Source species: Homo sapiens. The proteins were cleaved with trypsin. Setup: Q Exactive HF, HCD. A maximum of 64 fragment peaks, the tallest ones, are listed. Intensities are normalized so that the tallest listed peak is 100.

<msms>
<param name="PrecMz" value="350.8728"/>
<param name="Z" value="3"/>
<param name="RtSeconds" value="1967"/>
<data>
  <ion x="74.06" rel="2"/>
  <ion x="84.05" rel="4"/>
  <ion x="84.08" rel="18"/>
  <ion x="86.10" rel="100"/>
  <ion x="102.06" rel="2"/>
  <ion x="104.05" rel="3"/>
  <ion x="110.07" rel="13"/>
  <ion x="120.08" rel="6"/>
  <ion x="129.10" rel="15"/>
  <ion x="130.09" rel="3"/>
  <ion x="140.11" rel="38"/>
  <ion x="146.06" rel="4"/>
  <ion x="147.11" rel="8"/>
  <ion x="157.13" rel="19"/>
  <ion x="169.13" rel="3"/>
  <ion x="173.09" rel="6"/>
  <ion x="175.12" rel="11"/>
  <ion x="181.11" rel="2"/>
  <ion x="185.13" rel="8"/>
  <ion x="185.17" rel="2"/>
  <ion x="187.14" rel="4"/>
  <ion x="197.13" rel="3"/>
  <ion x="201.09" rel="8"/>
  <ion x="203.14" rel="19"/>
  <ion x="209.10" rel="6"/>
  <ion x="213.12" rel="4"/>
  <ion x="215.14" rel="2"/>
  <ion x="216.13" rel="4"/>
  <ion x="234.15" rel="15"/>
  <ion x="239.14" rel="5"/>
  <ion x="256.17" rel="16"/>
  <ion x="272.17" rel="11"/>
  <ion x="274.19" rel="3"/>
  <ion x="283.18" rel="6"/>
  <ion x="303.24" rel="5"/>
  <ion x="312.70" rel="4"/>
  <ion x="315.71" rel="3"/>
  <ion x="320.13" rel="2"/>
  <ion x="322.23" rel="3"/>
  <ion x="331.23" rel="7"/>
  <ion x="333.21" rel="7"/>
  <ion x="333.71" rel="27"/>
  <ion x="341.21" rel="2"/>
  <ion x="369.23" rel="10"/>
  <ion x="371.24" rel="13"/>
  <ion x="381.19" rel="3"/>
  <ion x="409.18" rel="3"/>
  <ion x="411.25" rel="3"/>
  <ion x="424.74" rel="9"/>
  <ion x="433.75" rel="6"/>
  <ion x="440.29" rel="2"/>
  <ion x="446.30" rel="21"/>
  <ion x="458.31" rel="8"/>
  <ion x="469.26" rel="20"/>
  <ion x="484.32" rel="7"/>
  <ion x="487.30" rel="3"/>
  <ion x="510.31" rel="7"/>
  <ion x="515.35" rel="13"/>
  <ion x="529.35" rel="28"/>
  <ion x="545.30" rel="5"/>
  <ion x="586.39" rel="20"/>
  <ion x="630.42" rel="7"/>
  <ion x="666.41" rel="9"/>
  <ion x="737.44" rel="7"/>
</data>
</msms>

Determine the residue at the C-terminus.
Arginine [R].

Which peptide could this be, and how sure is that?
1. LAEAHAK(prop)VR | 90%

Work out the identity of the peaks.
175.12 (y1) | 274.19 (y2) | 458.31 (y3) | 529.35 (y4) | 666.41 (y5) | 333.71 (y5^2) | 737.44 (y6) | 369.23 (y6^2) | 433.75 (y7^2) | 469.26 (y8^2) | 185.13 (b2) | 424.74 (y7-H2O^2) | 157.13 (a2) | 173.09 (int. AE-CO) | 181.11 (int. AH-CO) | 201.09 (int. AE) | 209.10 (int. AH) | 256.17 (int. AK(prop)) | 409.18 (int. AEAH) | 84.05 (immonium E-H2O) | 86.10 (immonium L/I) | 102.06 (immonium E) | 110.07 (immonium H)

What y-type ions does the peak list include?
y1, y2, y3, y4, y5, y6, y7 and y8.

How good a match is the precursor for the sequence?
The calculated m/z equals 350.8733; accordingly, the error equals -1.5 ppm.

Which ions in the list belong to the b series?
b2.